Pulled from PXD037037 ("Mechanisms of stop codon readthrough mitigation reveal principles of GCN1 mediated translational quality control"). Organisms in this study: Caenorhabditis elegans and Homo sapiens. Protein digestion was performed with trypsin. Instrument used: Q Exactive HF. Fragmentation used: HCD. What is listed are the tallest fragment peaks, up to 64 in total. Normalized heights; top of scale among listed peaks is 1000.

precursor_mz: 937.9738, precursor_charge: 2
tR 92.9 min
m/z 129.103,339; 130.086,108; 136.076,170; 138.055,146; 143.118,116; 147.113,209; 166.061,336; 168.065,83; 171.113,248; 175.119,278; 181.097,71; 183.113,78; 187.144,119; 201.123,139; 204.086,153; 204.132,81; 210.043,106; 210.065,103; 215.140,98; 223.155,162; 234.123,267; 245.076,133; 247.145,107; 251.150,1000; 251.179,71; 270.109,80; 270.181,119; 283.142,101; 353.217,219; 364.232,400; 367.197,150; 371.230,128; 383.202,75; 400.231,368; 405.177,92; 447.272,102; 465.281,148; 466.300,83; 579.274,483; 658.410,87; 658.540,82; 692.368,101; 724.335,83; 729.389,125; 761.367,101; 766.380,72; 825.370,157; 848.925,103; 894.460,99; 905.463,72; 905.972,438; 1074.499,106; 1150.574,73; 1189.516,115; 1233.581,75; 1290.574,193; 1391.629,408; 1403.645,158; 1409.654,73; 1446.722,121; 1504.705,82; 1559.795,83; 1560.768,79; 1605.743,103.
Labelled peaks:
- y1 +R, 175.119
- y3 +PQ, 400.231
- y6 +SEI, 729.389
- y9 +TED, 1074.499
- y11 +TD, 1290.574
- y12 +T, 1391.629
- y13 +I, 1504.705
- y14 +T, 1605.743
- b2 +AV, 171.113
- b3 +V, 270.181
- b4 +T, 371.230
- b12, 1233.581
- y3-NH3, 383.202
- b4-H2O, 353.217
- b5-H2O, 466.300
- a2, 143.118
Best match: AVVTITTDTEDSEIPQR
Match confidence: near certain, 99%
Modified residues: none; Elemental formula: C78H131N21O32; Monoisotopic mass: 1873.9269 Da; Error: +3.3 ppm; Cleavages seen: 10 of 16; Protein: WD_REPEATS_REGION domain-containing protein (npp-23, Q17872); Order not fixed by the main ion series: A1-V2, T7-D8, T9-D11, E13-I14, P15-Q16
Likely also present: IHLTLENDITGM[Oxidation]QGTSK (2+), giving y1 147.113, b2 251.150, b3 364.232, b4 465.281, y8 825.370, y13 1409.654